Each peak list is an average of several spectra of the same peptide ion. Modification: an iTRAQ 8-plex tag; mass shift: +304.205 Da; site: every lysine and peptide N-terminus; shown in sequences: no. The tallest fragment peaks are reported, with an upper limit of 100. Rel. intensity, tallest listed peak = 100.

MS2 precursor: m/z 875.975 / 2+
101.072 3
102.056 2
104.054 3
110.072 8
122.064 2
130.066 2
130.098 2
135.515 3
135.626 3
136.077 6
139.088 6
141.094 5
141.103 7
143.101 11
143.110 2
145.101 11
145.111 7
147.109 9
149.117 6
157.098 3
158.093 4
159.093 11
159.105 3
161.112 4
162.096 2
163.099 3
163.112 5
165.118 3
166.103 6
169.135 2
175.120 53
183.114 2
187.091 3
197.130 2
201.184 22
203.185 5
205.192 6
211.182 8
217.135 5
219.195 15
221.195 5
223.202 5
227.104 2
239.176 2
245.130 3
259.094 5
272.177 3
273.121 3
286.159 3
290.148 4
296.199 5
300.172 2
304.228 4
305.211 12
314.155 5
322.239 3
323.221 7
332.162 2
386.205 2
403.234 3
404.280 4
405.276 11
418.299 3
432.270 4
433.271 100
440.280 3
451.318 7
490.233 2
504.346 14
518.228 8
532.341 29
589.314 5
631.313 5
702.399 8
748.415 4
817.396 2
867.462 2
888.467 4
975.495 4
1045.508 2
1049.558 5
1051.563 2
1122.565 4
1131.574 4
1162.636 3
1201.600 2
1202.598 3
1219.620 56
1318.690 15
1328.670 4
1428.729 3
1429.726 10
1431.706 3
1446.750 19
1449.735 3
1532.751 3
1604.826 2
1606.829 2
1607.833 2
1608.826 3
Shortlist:
* QVPFSGEIWIDR (99%)
Molecular formula: C74[13C]7H123N20[15N]O22
Explained intensity: 56%
Protein: Glutamine--tRNA ligase (glnS, P00962)
Protein positions: 379-390
Protein's organism: Escherichia coli
Annotation:
175.120,y1
290.148,y2
403.234,y3
589.314,y4
702.399,y5
888.467,y7
975.495,y8
1122.565,y9
1219.620,y10
1318.690,y11
433.271,b1
532.341,b2
1049.558,b7
158.093,y1-NH3
273.121,y2-NH3
386.205,y3-NH3
1201.600,y10-H2O
1202.598,y10-NH3
405.276,a1
504.346,a2
867.462,precursor-NH3++
169.135,internal-VP-CO
197.130,internal-VP
217.135,internal-PF-CO
245.130,internal-PF
272.177,internal-IW-CO
300.172,internal-IW
314.155,internal-PFS-H2O
332.162,internal-PFS
518.228,internal-PFSGE
631.313,internal-PFSGEI
101.072,Q immonium
102.056,E immonium
159.093,W immonium
305.211,tag ion

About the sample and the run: Derived from Escherichia coli. MS2 fragmentation method: HCD.